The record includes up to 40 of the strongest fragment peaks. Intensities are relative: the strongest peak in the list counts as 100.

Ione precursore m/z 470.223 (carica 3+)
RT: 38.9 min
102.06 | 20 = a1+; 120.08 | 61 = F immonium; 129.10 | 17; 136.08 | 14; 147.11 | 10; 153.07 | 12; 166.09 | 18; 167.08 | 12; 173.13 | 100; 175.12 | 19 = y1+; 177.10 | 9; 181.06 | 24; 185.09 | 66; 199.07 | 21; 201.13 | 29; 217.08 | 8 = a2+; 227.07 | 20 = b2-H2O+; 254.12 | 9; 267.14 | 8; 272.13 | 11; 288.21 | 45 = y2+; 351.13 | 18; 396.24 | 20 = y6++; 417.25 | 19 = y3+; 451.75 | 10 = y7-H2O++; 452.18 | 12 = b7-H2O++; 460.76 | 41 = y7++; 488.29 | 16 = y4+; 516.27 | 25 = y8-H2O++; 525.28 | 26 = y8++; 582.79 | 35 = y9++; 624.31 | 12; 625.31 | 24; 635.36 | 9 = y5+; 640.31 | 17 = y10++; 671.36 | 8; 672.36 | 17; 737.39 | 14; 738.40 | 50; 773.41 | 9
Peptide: EDDEERFAELR
Probability: 99%
Other contenders: -
Chemical formula: C58H89N17O24
Monoisotopic mass: 1407.6266 Da
Share of listed intensity explained: 44%
Bond coverage: 10 of 10
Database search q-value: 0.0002
Protein's organism: Brochothrix thermosphacta
Residues the ladder does not order: none

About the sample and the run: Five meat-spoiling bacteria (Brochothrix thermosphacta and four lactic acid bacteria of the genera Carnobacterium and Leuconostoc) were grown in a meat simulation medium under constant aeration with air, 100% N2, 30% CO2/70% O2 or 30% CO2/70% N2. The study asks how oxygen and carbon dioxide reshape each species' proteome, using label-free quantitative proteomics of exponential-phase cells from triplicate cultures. Sample conditions: material: bacterial cells; medium: meat simulation medium; time: exponential growth phase. The protease used was trypsin. For these measurements the instrument was Q Exactive HF-X and fragmentation was done by HCD.